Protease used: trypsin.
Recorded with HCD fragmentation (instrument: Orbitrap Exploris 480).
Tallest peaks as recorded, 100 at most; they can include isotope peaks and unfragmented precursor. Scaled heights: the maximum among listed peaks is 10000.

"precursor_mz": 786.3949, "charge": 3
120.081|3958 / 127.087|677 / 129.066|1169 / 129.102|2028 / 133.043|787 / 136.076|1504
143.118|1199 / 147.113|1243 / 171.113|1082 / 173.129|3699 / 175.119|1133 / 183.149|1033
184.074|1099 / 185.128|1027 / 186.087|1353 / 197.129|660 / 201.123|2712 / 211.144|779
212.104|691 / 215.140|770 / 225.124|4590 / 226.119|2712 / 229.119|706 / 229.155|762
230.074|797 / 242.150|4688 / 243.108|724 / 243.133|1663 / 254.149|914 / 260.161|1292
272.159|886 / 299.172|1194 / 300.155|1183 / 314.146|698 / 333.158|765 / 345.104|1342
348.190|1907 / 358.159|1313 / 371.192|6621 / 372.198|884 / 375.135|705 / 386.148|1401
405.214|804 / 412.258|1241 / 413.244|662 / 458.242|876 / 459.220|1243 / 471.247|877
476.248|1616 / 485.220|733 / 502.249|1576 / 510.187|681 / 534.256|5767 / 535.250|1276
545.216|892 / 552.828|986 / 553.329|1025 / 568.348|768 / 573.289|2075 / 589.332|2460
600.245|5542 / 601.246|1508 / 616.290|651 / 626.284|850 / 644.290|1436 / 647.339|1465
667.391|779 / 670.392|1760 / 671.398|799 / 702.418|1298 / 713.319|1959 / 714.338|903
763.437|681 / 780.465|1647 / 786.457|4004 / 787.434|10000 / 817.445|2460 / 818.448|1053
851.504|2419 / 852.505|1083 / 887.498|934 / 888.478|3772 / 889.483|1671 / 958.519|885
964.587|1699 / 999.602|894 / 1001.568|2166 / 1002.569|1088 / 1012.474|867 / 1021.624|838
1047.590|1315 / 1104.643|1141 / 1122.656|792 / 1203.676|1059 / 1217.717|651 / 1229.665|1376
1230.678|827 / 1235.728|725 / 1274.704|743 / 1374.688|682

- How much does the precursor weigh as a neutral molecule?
  (m/z − 1.00728) × 3 = 2356.163 Da.

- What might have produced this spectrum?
  SLNDDVPQC[+57.0215]VDILADILQNSK - near certain, 99%

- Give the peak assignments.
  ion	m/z
y1-H2O+	129.102
imm C(cam)	133.043
y1+	147.113
a2+	173.129
b2+	201.123
internal-LAD	300.155
internal-NDD	345.104
y3+	348.190
internal-C[+57.0215]VD	375.135
internal-PQC[+57.0215]	386.148
internal-DILA	413.244
y4-H2O+	458.242
y4-NH3+	459.220
y4+	476.248
internal-VPQC[+57.0215]	485.220
b5+	545.216
y5+	589.332
internal-PQC[+57.0215]VD	600.245
internal-PQC[+57.0215]VD iso1	601.246
b6-H2O+	626.284
b6+	644.290
y6+	702.418
y7+	817.445
y7+ iso1	818.448
y8+	888.478
y8+ iso1	889.483
y9+	1001.568
y9+ iso1	1002.569
y11+	1229.665
y11+ iso1	1230.678

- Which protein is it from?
  mitochondrial processing peptidase (MAS1, A0ABP0APL4, Sporothrix eucalyptigena), residues 129 to 149.

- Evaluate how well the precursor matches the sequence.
  m/z (calc) = 786.3933; error = +2.0 ppm.

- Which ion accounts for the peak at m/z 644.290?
  Identity of m/z 644.290: b6+ - the first 6 residues (SLNDDV), charge 1+.